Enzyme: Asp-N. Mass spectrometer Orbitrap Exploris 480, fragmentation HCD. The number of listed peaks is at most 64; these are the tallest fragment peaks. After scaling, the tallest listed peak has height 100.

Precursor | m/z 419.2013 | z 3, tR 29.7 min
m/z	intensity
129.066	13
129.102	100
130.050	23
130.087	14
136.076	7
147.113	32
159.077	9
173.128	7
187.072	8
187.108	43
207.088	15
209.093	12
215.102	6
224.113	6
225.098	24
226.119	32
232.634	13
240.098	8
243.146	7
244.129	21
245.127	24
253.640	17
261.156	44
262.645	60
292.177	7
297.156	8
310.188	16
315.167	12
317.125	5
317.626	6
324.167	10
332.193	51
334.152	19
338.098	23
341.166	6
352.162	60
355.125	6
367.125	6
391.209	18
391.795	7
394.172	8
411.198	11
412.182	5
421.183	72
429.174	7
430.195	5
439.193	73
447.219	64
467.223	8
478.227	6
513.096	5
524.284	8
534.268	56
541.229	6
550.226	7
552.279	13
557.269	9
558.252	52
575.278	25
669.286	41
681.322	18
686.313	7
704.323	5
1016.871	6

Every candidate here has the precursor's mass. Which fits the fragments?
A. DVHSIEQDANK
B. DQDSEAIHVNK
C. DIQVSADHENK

The answer is A, DVHSIEQDANK.

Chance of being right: 99%
Ions assigned: 129.10 (y1-H2O) | 130.09 (y1-NH3) | 147.11 (y1) | 159.08 (int. DA-CO) | 187.07 (int. DA) | 187.11 (a2) | 207.09 (int. HS-H2O) | 215.10 (b2) | 224.11 (y4++) | 225.10 (int. HS) | 243.15 (y2-H2O) | 244.13 (y2-NH3) | 261.16 (y2) | 315.17 (y3-NH3) | 324.17 (a3) | 332.19 (y3) | 334.15 (b3-H2O) | 341.17 (b6++) | 352.16 (b3) | 411.20 (a4) | 421.18 (b4-H2O) | 429.17 (int. QDAN) | 430.20 (y4-NH3) | 439.19 (b4) | 447.22 (y4) | 467.22 (int. HSIE) | 524.28 (a5) | 534.27 (b5-H2O) | 552.28 (b5) | 557.27 (y5-H2O) | 558.25 (y5-NH3) | 575.28 (y5) | 681.32 (b6) | 686.31 (y6-H2O) | 704.32 (y6)